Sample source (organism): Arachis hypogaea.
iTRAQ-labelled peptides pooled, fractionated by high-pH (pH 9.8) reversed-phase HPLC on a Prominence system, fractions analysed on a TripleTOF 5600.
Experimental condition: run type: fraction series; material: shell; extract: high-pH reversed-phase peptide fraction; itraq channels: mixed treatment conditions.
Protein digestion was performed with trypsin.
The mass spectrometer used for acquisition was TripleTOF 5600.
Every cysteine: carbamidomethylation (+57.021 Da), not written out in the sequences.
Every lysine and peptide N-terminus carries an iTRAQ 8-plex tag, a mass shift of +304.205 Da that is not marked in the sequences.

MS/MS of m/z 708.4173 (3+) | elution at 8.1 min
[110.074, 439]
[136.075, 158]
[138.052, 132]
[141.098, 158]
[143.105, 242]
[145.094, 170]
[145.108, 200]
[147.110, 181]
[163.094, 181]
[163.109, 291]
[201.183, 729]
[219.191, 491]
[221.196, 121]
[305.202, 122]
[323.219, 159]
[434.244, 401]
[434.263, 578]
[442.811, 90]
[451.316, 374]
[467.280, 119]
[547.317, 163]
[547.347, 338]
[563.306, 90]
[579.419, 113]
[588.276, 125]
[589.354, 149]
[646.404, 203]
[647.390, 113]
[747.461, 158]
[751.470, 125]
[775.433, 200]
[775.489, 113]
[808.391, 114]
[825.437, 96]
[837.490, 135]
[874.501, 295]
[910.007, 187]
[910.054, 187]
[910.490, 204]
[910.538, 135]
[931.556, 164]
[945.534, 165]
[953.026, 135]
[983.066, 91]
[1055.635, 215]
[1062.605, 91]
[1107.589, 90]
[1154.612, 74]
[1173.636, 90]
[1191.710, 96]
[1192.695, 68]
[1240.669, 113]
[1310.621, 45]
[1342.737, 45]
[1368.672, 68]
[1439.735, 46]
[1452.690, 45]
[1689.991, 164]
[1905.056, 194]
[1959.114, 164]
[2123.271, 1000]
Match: ELVEVGHGDKK (very strong)
Modified residues: only the fixed ones; Theoretical neutral mass: 2122.2514 Da; Bonds covered: 7 of 10; Precursor neutral mass: 2122.230 Da; Order not shown by the fragments: E4-G6, H7-G8
Peak assignments:
immonium H	110.074
b1	434.263
y1	451.316
b2	547.347
b8++	563.306
b3	646.404
b6	931.556
b8-H2O	1107.589
b9	1240.669
y10	1689.991
p	2123.271